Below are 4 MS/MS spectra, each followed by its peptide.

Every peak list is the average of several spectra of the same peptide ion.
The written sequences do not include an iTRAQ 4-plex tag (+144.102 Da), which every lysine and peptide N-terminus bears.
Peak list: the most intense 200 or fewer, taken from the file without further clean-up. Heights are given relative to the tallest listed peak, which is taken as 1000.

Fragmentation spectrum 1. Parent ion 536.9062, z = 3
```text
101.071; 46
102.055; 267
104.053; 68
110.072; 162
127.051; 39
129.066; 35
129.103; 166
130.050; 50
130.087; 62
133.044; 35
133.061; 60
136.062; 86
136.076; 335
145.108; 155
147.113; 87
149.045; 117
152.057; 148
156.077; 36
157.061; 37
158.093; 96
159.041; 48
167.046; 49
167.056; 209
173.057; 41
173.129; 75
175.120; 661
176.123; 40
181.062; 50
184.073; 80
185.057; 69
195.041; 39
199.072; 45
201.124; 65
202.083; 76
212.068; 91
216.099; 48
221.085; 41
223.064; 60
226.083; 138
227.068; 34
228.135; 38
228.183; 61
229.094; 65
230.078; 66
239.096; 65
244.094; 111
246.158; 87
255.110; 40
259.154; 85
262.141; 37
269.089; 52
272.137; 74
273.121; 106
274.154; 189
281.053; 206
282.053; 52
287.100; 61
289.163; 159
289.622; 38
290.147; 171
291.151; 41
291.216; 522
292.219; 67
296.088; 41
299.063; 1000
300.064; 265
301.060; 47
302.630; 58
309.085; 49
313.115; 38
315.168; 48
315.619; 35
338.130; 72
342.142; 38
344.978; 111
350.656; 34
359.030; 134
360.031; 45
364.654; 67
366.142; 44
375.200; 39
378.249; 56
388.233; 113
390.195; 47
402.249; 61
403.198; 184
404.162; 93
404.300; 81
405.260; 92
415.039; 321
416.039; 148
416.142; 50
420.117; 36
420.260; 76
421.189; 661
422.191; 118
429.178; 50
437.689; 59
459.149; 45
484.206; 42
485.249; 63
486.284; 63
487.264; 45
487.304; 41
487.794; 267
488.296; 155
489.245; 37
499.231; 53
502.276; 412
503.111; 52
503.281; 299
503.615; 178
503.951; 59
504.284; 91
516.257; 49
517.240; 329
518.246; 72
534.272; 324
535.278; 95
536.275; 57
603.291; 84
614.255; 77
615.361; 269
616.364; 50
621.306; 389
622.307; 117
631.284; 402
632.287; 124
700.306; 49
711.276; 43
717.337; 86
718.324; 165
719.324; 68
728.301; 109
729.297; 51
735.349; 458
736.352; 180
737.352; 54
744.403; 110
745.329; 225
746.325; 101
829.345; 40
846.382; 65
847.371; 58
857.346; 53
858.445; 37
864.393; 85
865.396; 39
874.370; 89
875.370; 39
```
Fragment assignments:
175.12 → y1 +R
290.15 → y2 +D
421.19 → y3 +M
534.27 → y4 +L
621.31 → y5 +S
735.35 → y6 +N
864.39 → y7 +E
274.15 → b1 +E
403.20 → b2 +E
517.24 → b3 +N
631.28 → b4 +N
745.33 → b5 +N
874.37 → b6 +E
158.09 → y1-NH3
272.14 → y2-H2O
273.12 → y2-NH3
404.16 → y3-NH3
516.26 → y4-H2O
603.29 → y5-H2O
717.34 → y6-H2O
718.32 → y6-NH3
846.38 → y7-H2O
847.37 → y7-NH3
499.23 → b3-H2O
614.26 → b4-NH3
728.30 → b5-NH3
857.35 → b6-NH3
246.16 → a1
375.20 → a2
489.25 → a3
315.17 → int NSL
102.06 → E immonium
104.05 → M immonium
145.11 → whole tag
176.12 → y1 isotope
291.15 → y2 isotope
422.19 → y3 isotope
518.25 → b3 isotope
535.28 → y4 isotope
536.28 → y4 2nd isotope
622.31 → y5 isotope
632.29 → b4 isotope
719.32 → y6-NH3 isotope
729.30 → b5-NH3 isotope
736.35 → y6 isotope
737.35 → y6 2nd isotope
746.33 → b5 isotope
865.40 → y7 isotope
875.37 → b6 isotope
Call: EENNNENSLMDR - very strong, 99%

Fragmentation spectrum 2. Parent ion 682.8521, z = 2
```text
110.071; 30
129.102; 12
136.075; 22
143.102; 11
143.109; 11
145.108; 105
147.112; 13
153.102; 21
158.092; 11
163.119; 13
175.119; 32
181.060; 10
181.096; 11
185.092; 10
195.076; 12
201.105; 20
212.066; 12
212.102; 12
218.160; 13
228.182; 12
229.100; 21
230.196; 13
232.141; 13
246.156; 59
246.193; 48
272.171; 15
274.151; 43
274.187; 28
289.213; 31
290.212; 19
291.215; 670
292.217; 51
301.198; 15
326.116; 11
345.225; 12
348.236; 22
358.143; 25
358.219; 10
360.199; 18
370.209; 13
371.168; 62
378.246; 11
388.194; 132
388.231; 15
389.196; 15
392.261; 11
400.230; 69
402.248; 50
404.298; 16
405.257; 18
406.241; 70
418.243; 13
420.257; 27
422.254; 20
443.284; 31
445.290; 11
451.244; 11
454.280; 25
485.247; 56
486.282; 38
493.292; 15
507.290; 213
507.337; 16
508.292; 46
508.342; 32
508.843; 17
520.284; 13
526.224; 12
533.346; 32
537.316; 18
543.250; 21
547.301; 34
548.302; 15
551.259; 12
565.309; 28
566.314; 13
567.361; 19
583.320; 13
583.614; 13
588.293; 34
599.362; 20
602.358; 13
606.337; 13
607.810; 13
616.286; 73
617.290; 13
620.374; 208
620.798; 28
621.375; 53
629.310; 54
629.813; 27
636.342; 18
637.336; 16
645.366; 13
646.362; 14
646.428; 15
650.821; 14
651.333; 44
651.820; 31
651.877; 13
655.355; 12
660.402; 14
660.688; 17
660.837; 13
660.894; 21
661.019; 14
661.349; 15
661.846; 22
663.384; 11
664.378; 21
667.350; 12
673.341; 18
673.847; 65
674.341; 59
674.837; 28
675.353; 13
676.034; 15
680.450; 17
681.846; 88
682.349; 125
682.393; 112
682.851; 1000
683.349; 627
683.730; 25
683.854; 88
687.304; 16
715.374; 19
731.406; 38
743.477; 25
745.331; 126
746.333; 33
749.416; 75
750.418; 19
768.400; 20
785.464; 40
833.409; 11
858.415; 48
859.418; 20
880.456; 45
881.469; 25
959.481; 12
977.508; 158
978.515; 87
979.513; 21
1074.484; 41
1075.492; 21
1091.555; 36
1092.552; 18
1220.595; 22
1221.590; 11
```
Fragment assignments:
291.22 → y1 +K
406.24 → y2 +D
507.29 → y3 +T
620.37 → y4 +I
749.42 → y5 +E
880.46 → y6 +M
977.51 → y7 +P
1091.56 → y8 +N
274.15 → b1 +E
388.19 → b2 +N
485.25 → b3 +P
616.29 → b4 +M
745.33 → b5 +E
858.42 → b6 +I
1074.48 → b8 +TD
274.19 → y1-NH3
388.23 → y2-H2O
602.36 → y4-H2O
731.41 → y5-H2O
371.17 → b2-NH3
246.16 → a1
360.20 → a2
588.29 → a4
673.85 → precursor-H2O 2+
682.85 → precursor 2+
201.11 → int PM-CO
212.10 → int NP
229.10 → int PM
358.14 → int PME
687.30 → int PMEITD
145.11 → whole tag
292.22 → y1 isotope
389.20 → b2 isotope
508.29 → y3 isotope
617.29 → b4 isotope
621.38 → y4 isotope
674.34 → precursor-H2O 2+ isotope
674.84 → precursor-H2O 2+ 2nd isotope
683.35 → precursor 2+ isotope
683.85 → precursor 2+ 2nd isotope
746.33 → b5 isotope
750.42 → y5 isotope
859.42 → b6 isotope
881.47 → y6 isotope
978.52 → y7 isotope
979.51 → y7 2nd isotope
1075.49 → b8 isotope
1092.55 → y8 isotope
Call: ENPMEITDK - very strong, 99%

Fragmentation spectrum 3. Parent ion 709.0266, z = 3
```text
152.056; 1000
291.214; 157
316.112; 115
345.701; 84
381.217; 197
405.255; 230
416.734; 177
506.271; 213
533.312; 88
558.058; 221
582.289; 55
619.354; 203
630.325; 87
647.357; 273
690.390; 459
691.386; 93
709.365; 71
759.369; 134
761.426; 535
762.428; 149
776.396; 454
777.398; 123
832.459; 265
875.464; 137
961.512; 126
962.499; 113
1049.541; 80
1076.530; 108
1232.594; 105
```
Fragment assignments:
291.21 → y1 +K
405.26 → y2 +N
533.31 → y3 +Q
647.36 → y4 +N
776.40 → y5 +E
875.46 → y6 +V
962.50 → y7 +S
506.27 → b3 +FVD
619.35 → b4 +I
690.39 → b5 +A
761.43 → b6 +A
832.46 → b7 +A
961.51 → b8 +E
1076.53 → b9 +D
630.33 → y4-NH3
759.37 → y5-NH3
1232.59 → b11-H2O
316.11 → int AED
691.39 → b5 isotope
762.43 → b6 isotope
777.40 → y5 isotope
Call: FVDIAAAEDSSVENQNK - very strong, 99%
Source protein: Myosin-A (MyoA, Q8IDR3)

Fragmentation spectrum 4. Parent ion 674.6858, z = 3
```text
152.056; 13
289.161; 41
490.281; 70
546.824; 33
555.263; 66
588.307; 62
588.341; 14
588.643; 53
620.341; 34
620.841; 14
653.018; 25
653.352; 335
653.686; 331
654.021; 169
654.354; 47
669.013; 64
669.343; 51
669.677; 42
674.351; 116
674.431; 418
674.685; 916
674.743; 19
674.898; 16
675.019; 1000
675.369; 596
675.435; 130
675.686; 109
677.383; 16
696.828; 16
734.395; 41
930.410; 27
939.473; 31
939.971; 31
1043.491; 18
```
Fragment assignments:
289.16 → y2 +NR
555.26 → y4 +HE
930.41 → y7 +M(ox)ID
1043.49 → y8 +I
588.31 → y13 3+
490.28 → b6 2+
546.82 → b7 2+ +I
620.34 → b8 2+ +M(ox)
734.40 → b10 2+ +ID
653.35 → precursor-CH4SO 3+
669.01 → precursor-NH3 3+
674.69 → precursor 3+
588.64 → y13 3+ isotope
620.84 → b8 2+ isotope
653.69 → precursor-CH4SO 3+ isotope
654.02 → precursor-CH4SO 3+ 2nd isotope
654.35 → precursor-CH4SO 3+ 3rd isotope
669.34 → precursor-NH3 3+ isotope
669.68 → precursor-NH3 3+ 2nd isotope
675.02 → precursor 3+ isotope
Call: DVKPHNIM(ox)IDHENR - strong, 90%

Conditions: Taxonomy: Plasmodium falciparum. Which fragmentation method? HCD.